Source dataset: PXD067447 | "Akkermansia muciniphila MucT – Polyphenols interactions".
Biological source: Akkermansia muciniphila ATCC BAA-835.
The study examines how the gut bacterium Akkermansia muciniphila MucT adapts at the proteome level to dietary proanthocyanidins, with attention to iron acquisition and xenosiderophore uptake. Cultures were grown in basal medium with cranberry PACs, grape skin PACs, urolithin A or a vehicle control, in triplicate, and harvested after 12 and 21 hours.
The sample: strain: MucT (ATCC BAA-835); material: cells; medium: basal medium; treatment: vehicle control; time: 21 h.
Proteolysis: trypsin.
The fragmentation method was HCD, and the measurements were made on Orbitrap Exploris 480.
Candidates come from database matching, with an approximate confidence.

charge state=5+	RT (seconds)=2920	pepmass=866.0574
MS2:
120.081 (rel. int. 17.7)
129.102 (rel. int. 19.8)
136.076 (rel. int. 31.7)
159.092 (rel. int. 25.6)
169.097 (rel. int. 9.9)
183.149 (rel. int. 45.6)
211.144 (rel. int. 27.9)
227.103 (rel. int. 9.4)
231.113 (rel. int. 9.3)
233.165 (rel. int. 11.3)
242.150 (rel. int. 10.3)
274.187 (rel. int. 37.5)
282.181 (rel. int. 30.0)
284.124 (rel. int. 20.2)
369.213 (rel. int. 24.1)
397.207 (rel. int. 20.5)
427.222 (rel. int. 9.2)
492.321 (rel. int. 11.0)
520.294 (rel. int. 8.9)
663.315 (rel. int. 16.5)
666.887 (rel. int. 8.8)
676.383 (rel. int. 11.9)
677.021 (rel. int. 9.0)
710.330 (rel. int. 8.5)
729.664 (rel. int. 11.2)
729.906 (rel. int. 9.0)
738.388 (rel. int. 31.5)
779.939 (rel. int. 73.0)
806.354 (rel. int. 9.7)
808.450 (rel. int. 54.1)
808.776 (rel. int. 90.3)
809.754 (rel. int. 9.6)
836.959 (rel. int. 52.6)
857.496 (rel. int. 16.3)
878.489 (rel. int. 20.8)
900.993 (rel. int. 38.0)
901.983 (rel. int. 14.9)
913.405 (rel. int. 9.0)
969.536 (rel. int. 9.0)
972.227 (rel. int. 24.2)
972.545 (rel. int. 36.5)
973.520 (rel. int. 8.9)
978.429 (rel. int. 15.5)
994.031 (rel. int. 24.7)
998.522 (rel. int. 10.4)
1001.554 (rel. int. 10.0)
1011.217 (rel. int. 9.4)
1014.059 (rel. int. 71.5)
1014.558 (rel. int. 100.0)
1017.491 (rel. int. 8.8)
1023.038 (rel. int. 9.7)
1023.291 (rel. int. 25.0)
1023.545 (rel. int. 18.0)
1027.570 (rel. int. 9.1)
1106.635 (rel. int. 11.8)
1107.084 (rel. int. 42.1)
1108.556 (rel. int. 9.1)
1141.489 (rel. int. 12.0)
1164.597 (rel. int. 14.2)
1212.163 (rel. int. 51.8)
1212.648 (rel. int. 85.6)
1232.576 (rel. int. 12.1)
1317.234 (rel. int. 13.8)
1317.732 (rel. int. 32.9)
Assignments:
274.187  y_2 +VR
857.496  y_15++
1014.059  y_18++ +PTD
676.383  y_18+++
1212.163  y_22++
808.450  y_22+++
1317.234  y_24++ +PI
878.489  y_24+++
972.227  y_27+++ +PLA
663.315  b_6
978.429  b_9 +GEE
1141.489  b_10 +Y
233.165  a_2
242.150  internal ALG
282.181  internal PLA
284.124  internal PDA
369.213  internal ALSP
397.207  internal IPDA
427.222  internal LPTD
492.321  internal PLAPI
120.081  imm. F
136.076  imm. Y
1014.558  y_18++ 13C
1317.732  y_24++ 13C
Putative peptide: IFGDMVGEEYALSPLAPIPDALPTDPAKVALGYKLFHDVR (confidence 60%); or other (confidence 40%)
Neutral mass: 4325.251 Da